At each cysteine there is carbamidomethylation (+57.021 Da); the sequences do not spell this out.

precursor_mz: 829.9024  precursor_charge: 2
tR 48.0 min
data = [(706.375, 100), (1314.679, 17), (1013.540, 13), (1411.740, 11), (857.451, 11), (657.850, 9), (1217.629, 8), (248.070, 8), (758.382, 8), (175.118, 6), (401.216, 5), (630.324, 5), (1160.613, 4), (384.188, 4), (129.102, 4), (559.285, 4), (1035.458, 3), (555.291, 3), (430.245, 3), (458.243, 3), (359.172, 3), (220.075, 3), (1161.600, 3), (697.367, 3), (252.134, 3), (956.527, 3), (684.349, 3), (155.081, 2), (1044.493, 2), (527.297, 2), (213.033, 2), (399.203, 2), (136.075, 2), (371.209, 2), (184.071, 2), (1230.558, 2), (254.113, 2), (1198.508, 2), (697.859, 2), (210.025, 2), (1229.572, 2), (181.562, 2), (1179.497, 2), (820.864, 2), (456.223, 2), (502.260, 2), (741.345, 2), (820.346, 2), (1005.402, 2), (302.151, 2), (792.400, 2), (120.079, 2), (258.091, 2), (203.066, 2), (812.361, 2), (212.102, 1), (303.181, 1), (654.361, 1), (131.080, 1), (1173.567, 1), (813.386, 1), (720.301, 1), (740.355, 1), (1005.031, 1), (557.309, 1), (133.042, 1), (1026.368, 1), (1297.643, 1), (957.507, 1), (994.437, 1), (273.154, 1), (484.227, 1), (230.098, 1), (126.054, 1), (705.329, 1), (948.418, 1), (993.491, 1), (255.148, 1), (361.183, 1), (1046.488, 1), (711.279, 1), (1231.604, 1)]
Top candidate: SCPPGFGVVQAGTPER
Certainty: very strong
Modified residues: only the fixed ones | Molecular formula: C71H111N21O23S | Cleavages seen: 13 of 15 | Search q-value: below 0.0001 | Protein match: Tumor necrosis factor receptor superfamily member 11B (TNFRSF11B, O00300) | Taxon: Homo sapiens | Measured neutral mass: 1657.790 Da | Residues the ladder does not order: S1-C2, P14-E15
Marked peaks:
175.118: y_1+
401.216: y_3+
502.260: y_4+
559.285: y_5+
630.324: y_6+
758.382: y_7+
857.451: y_8+
956.527: y_9+
1013.540: y_10+
1160.613: y_11+
1217.629: y_12+
1314.679: y_13+
657.850: y_13++
1411.740: y_14+
706.375: y_14++
248.070: b_2+
384.188: y_3-NH3+
741.345: y_7-NH3+
1297.643: y_13-NH3+
697.367: y_14-H2O++
697.859: y_14-NH3++
220.075: a_2+
155.081: PG internal
230.098: CP-CO internal
252.134: PPG internal
258.091: CP internal
302.151: PGF internal
359.172: PGFG internal
399.203: PPGF internal
456.223: PPGFG internal
458.243: PGFGV internal
555.291: PPGFGV internal
557.309: PGFGVV internal
120.079: Imm-F
133.042: Imm-C(cam)

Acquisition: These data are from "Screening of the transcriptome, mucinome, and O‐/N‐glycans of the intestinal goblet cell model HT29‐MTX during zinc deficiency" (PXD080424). The sample originates from Homo sapiens. Digested with trypsin. Instrument: Orbitrap Eclipse, HCD.